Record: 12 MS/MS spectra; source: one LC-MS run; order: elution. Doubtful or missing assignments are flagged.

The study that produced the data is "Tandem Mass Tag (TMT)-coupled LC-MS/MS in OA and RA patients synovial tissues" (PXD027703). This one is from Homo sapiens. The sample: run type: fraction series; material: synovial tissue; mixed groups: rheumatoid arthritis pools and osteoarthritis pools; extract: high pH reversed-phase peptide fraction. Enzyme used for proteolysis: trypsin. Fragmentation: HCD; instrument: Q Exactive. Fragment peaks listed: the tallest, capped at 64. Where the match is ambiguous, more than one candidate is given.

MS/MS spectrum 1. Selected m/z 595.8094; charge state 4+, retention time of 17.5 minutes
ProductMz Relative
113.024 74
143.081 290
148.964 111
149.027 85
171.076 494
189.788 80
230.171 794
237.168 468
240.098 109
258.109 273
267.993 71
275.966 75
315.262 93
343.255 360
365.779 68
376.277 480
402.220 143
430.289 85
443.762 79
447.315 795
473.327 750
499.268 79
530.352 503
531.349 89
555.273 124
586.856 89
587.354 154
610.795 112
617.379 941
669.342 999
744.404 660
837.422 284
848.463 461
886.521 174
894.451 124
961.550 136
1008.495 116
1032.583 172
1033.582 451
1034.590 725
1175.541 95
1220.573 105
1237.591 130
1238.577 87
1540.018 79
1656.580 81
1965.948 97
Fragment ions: int P[Oxidation]G-CO (143.081) | int P[Oxidation]G (171.076) | whole tag (230.171) | y2²⁺ (237.168) | int P[Oxidation]GS-H2O (240.098) | int P[Oxidation]GS (258.109) | y1 (376.277) | b2 (402.220) | y7²⁺ (443.762) | y2 (473.327) | b3 (499.268) | y3 (530.352) | y4 (617.379) | b5 (669.342) | b7 (837.422) | y7 (886.521) | b8 (894.451) | b9 (1008.495) | b12-NH3 (1220.573) | b12 (1237.591)
Matches:
* [TMT6plex]-DGPP[Oxidation]GPAGNTGAP[Oxidation]GSP[Oxidation]GVSGPK[TMT6plex] (70%)

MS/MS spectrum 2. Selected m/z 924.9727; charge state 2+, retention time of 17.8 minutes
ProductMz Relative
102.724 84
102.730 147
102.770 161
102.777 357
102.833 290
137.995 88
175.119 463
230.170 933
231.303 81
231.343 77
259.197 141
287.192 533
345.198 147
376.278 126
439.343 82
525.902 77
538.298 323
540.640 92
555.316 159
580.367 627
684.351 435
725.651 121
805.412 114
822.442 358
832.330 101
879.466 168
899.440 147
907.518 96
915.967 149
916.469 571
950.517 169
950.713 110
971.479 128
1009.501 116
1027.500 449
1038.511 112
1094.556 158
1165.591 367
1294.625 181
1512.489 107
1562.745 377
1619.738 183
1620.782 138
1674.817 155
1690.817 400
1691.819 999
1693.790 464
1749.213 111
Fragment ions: y1 (175.119) | whole tag (230.170) | a1 (259.197) | b1 (287.192) | y5-NH3 (538.298) | b4 (555.316) | b5 (684.351) | y8-NH3 (805.412) | y8 (822.442) | y9 (879.466) | b8 (899.440) | prec-H2O²⁺ (915.967) | prec-NH3²⁺ (916.469) | y10 (950.517) | b10-H2O (1009.501) | b10 (1027.500) | y12 (1094.556) | y13 (1165.591) | b13 (1294.625) | y17 (1562.745) | b17 (1674.817)
Matches:
* [TMT6plex]-GPNGEAGSAGPP[Oxidation]GPP[Oxidation]GLR (60%)

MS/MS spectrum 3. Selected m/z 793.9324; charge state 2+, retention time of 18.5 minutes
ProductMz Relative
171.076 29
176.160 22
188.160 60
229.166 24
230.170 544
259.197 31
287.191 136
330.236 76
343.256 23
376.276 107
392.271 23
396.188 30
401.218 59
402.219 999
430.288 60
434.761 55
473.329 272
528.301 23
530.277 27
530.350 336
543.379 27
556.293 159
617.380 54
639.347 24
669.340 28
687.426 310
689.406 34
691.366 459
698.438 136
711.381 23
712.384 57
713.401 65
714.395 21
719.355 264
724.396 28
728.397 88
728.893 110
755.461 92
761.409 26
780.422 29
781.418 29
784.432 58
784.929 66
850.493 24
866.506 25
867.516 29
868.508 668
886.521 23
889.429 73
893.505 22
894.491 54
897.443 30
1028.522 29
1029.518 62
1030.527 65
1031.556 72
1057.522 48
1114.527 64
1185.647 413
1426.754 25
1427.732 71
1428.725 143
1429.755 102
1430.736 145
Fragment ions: int P[Oxidation]G (171.076) | whole tag (230.170) | a1 (259.197) | b1 (287.191) | y1 (376.276) | int P[Oxidation]GPAG (396.188) | b2 (402.219) | y7²⁺ (434.761) | y2 (473.329) | a4 (528.301) | y3 (530.350) | b4 (556.293) | a5 (691.366) | y5 (698.438) | b5 (719.355) | y6 (755.461) | prec-H2O²⁺ (784.929) | y7 (868.508) | b7 (889.429) | a9 (1029.518) | a9 iso1 (1030.527) | b9 (1057.522) | b10 (1114.527) | y10 (1185.647)
Matches:
* [TMT6plex]-GDPGYP[Oxidation]GPAGPK[TMT6plex] (90%)

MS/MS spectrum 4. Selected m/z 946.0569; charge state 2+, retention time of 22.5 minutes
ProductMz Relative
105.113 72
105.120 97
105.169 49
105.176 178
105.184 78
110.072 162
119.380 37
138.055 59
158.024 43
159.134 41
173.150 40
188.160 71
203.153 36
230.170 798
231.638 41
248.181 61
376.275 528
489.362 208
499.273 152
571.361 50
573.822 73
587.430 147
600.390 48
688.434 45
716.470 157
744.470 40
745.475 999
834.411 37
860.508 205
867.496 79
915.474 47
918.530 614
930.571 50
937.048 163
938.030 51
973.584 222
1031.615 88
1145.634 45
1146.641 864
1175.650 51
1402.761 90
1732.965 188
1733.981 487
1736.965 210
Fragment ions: whole tag (230.170) | y1 (376.275) | y2 (489.362) | b6²⁺ (573.822) | b1 (587.430) | y3-NH3 (600.390) | b2 (716.470) | y5 (745.475) | y6 (860.508) | b4 (918.530) | prec-H2O²⁺ (937.048) | y7 (973.584) | b5 (1031.615) | b6 (1146.641) | y9 (1175.650) | b9 (1402.761)
Matches:
* [TMT6plex]-K[TMT6plex]ESDLN[Deamidated]GAQIK[TMT6plex] (99%)

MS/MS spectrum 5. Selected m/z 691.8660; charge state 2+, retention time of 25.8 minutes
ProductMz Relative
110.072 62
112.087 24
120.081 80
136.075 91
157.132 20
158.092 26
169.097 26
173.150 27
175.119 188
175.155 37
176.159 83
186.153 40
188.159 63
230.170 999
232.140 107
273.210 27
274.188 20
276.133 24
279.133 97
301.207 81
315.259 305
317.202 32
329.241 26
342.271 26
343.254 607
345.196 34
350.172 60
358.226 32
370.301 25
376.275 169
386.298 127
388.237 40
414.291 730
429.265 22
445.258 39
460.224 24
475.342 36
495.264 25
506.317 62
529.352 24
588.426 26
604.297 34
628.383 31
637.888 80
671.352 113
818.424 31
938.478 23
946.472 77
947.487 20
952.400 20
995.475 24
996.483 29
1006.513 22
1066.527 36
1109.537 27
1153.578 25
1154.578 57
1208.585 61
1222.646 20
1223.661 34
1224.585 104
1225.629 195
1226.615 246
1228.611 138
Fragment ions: imm(R-NH3) (112.087) | imm(F) (120.081) | imm(Y) (136.075) | y1-NH3 (158.092) | y1 (175.119) | whole tag (230.170) | y2 (274.188) | b1 (317.202) | b2 (388.237) | b3 (445.258) | b5 (671.352) | b6 (818.424) | y7 (938.478) | b7 (946.472) | y8 (995.475) | y8 iso1 (996.483) | y9 (1066.527) | b8 (1109.537)
Matches:
* [TMT6plex]-SAGPEFQYVR (90%)

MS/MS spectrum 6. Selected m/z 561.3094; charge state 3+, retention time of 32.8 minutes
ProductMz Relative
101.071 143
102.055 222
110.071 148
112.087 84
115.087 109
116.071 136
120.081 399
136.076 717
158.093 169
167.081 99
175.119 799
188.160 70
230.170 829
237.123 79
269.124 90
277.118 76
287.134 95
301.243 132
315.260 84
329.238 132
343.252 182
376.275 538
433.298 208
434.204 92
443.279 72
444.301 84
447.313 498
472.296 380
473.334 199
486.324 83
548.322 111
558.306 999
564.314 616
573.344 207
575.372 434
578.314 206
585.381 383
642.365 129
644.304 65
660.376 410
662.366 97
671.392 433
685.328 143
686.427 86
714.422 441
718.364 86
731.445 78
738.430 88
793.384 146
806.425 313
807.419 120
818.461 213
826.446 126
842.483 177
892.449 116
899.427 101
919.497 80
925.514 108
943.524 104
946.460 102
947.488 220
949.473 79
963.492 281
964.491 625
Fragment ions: imm(Y) (136.076) | whole tag (230.170) | y1 (376.275) | y2 (433.298) | y3 (548.322) | b3 (578.314) | y4 (662.366) | b5 (806.425) | b6 (919.497)
Matches:
* [TMT6plex]-YNALDLTNN[Deamidated]GK[TMT6plex] (75%)

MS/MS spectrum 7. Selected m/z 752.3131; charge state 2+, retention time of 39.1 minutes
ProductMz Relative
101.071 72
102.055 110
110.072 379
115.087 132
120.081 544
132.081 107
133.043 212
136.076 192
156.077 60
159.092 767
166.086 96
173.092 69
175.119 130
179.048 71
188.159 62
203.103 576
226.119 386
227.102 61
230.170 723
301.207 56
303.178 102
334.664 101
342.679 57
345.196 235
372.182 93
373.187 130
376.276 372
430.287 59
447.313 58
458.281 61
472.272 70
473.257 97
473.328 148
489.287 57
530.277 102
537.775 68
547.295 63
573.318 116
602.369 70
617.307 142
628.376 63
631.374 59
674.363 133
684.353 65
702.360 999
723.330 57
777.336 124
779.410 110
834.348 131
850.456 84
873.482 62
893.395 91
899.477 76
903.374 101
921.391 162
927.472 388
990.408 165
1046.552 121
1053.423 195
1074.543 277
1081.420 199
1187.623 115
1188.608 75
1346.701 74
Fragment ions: imm(Q) (101.071) | imm(F) (120.081) | imm(C(cam)) (133.043) | imm(W) (159.092) | y1 (166.086) | whole tag (230.170) | b1 (345.196) | b2 (473.257) | b3 (530.277) | b4 (617.307) | b5 (777.336) | a7 (893.395) | b7-H2O (903.374) | b7 (921.391) | a8 (1053.423) | b8 (1081.420)
Matches:
* [TMT6plex]-DQGSC[Carbamidomethyl]GSC[Carbamidomethyl]WAF (95%)

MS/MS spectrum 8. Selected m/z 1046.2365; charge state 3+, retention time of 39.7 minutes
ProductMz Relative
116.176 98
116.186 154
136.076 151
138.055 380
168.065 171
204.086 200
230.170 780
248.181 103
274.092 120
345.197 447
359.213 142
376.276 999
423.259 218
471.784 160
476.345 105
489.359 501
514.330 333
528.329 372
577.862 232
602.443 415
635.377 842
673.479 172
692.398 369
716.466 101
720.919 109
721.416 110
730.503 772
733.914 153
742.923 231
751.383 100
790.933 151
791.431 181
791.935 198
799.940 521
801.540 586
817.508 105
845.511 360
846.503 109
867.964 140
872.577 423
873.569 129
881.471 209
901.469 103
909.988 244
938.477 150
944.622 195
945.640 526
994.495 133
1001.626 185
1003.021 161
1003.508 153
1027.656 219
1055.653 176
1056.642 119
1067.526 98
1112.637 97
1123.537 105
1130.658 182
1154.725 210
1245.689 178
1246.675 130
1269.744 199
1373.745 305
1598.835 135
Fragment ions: imm(Y) (136.076) | whole tag (230.170) | b1 (359.213) | y1 (376.276) | b3²⁺ (423.259) | b4²⁺ (471.784) | y2 (489.359) | b5²⁺ (528.329) | b6²⁺ (577.862) | y3 (602.443) | b7²⁺ (635.377) | y4 (673.479) | b8²⁺ (692.398) | b2 (716.466) | y5 (730.503) | b9-H2O²⁺ (733.914) | b9²⁺ (742.923) | b10-H2O²⁺ (790.933) | b10-NH3²⁺ (791.431) | b10-NH3²⁺ iso1 (791.935) | b10²⁺ (799.940) | y6 (801.540) | a3 (817.508) | b3 (845.511) | y7 (872.577) | b11²⁺ (881.471) | b12-NH3²⁺ (901.469) | b12²⁺ (909.988) | b14-NH3²⁺ (994.495) | y8 (1001.626) | b14²⁺ (1003.021) | a5 (1027.656) | b5 (1055.653) | b15²⁺ (1067.526) | y9-H2O (1112.637) | b16-NH3²⁺ (1123.537) | y9 (1130.658) | b6 (1154.725) | y10 (1245.689) | b7 (1269.744) | y12 (1373.745)
Matches:
* [TMT6plex]-EK[TMT6plex]EPIVDNTNYGADEEAAGALLK[TMT6plex] as its M+2 isotope (99%)

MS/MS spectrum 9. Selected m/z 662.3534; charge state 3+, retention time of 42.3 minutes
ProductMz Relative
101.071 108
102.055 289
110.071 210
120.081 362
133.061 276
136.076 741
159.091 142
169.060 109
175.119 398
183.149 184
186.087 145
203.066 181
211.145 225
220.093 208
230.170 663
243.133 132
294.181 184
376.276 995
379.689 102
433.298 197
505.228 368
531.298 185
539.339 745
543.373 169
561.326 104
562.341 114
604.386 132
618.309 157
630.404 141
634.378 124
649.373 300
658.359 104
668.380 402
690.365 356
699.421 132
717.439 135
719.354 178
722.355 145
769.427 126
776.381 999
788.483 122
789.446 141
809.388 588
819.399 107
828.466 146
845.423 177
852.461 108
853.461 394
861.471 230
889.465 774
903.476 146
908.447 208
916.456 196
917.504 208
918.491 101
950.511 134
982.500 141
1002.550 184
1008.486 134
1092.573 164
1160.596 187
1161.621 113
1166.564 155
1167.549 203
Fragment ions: imm(Q) (101.071) | imm(E) (102.055) | imm(Y) (136.076) | whole tag (230.170) | y1 (376.276) | b2 (505.228) | y2 (539.339) | b3 (618.309) | y3 (668.380) | b4 (719.354) | b5 (776.381) | y5 (853.461) | a6 (861.471) | b6 (889.465) | y6 (982.500) | b7 (1002.550)
Matches:
* [TMT6plex]-C[Carbamidomethyl]DITGLLEGQEYK[TMT6plex] as its M+1 isotope (99%)

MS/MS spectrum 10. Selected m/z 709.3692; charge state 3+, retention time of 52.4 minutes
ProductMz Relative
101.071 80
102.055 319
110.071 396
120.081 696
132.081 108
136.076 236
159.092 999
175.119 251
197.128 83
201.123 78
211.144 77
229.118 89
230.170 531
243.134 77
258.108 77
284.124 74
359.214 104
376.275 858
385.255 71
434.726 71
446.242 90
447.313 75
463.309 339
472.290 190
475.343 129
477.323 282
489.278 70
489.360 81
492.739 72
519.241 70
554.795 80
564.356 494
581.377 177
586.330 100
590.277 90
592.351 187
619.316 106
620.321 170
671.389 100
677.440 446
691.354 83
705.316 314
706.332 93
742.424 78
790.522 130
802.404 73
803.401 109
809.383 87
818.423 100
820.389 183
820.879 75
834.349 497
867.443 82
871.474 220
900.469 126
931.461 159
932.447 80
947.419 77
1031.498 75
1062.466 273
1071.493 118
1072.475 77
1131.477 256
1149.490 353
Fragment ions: imm(E) (102.055) | imm(W) (159.092) | int LS (201.123) | int LD (229.118) | whole tag (230.170) | int EL (243.134) | y1 (376.275) | y2 (477.323) | b2 (519.241) | y3 (564.356) | b3 (590.277) | y4 (677.440) | b4 (705.316) | y5 (790.522) | b5 (834.349) | b7 (1062.466) | b8-H2O (1131.477) | b8 (1149.490)
Matches:
* [TMT6plex]-C[Carbamidomethyl]EADELDSWLLSTK[TMT6plex] as its M+1 isotope (99%)

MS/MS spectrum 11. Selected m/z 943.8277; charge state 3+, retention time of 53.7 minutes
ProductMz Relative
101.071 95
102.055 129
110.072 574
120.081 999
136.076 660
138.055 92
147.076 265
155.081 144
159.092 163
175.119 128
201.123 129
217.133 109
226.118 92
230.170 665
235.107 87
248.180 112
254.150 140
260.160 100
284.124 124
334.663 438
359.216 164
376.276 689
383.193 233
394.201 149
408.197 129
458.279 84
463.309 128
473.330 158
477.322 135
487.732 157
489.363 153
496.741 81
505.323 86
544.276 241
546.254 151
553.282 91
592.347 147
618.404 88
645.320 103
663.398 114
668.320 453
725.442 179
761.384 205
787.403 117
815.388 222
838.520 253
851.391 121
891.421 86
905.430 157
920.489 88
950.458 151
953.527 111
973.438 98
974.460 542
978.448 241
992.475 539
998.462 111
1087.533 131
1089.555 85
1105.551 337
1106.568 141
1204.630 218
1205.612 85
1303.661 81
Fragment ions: imm(Q) (101.071) | imm(E) (102.055) | imm(Y) (136.076) | y1 (147.076) | whole tag (230.170) | int PGV (254.150) | y2 (260.160) | b1 (359.216) | int PGVE (383.193) | b2 (458.279) | int PGVEY (546.254) | int PGVEYV (645.320) | b5 (761.384) | b7 (905.430) | b8-H2O (974.460) | b8 (992.475) | b9-H2O (1087.533) | b9 (1105.551) | b10 (1204.630)
Matches:
* [TMT6plex]-EVTSDSGSIVVSGLTPGVEYVYTIQ (90%)

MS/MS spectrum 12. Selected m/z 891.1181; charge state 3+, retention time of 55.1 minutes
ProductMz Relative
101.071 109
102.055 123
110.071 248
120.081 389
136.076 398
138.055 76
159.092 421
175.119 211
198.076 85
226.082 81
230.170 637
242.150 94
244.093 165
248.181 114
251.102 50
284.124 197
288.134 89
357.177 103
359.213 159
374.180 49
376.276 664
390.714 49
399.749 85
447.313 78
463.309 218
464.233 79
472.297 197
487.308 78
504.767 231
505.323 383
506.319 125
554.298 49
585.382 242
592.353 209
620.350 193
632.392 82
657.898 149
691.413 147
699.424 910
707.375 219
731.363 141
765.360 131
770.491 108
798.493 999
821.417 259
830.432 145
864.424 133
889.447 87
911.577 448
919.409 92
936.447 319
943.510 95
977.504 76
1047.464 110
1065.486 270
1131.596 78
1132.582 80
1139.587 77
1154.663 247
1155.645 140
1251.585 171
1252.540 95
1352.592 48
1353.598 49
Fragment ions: imm(Q) (101.071) | imm(E) (102.055) | imm(Y) (136.076) | imm(W) (159.092) | whole tag (230.170) | int IQ (242.150) | int QD (244.093) | int TW (288.134) | int IQD (357.177) | b1 (359.213) | y1 (376.276) | b2 (472.297) | y2-H2O (487.308) | y2 (505.323) | b3 (585.382) | y3 (620.350) | b4 (699.424) | y4 (707.375) | b5 (798.493) | y5 (821.417) | b6 (911.577) | y6 (936.447) | y7 (1065.486) | b8 (1154.663)
Matches:
* [TMT6plex]-ELLNVIQDYTWEDNSDEK[TMT6plex] as its M+2 isotope (99%)